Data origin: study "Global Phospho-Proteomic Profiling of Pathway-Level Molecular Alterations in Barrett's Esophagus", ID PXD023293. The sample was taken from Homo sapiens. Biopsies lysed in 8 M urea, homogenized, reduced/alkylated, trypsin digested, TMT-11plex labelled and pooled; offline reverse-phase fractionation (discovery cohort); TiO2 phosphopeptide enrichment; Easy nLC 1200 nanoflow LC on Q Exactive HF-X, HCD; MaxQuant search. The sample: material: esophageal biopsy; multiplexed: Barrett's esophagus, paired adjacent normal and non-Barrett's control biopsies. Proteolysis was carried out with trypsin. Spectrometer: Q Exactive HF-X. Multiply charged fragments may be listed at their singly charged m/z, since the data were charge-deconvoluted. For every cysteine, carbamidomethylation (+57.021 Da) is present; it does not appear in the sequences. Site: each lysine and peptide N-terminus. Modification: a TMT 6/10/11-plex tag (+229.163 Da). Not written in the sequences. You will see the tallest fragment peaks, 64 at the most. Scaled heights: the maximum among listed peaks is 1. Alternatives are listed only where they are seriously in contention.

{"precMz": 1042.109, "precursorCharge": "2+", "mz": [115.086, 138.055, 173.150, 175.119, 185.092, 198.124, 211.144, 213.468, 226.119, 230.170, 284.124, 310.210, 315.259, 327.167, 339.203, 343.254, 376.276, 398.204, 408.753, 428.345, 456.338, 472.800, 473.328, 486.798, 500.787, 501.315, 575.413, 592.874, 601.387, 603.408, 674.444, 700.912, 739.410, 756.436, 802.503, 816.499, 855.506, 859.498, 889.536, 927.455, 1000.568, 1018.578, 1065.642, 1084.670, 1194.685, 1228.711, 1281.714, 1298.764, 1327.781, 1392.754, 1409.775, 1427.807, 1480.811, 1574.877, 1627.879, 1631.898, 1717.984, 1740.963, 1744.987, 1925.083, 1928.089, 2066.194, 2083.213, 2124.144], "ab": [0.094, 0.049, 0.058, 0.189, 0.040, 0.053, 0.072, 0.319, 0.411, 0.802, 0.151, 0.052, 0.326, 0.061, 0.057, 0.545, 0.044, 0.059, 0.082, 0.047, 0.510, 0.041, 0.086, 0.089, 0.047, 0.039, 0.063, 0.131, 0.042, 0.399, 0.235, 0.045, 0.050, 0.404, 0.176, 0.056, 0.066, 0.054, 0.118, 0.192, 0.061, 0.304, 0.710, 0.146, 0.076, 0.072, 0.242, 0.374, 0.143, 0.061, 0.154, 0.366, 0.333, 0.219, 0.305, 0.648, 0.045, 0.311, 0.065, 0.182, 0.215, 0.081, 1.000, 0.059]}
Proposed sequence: ILFAQSEPLVPSAAALAR
Confidence in the match: 0.99
Runners-up: none
Chemical formula: C93[13C]4H160N23[15N]O26; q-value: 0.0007; Protein's organism: Homo sapiens; Precursor neutral mass: 2082.203 Da; Order not fixed by the main ion series: P8-L9, P11-A13, A14-A17
Peaks accounted for: 175.119 (y1), 185.092 (internal-PS), 211.144 (internal-PL), 230.170 (tag ion), 310.210 (internal-PLV), 315.259 (a1), 327.167 (internal-PSAA), 343.254 (b1), 398.204 (internal-PSAAA), 428.345 (a2), 456.338 (b2), 501.315 (y5), 575.413 (a3), 603.408 (b3), 674.444 (b4), 739.410 (y8-NH3), 756.436 (y8), 802.503 (b5), 855.506 (y9), 889.536 (b6), 1000.568 (b7-H2O), 1018.578 (b7), 1065.642 (y11), 1194.685 (y12), 1228.711 (b9), 1281.714 (y13), 1327.781 (b10), 1392.754 (y14-NH3), 1409.775 (y14), 1480.811 (y15), 1627.879 (y16), 1740.963 (y17), 2083.213 (p)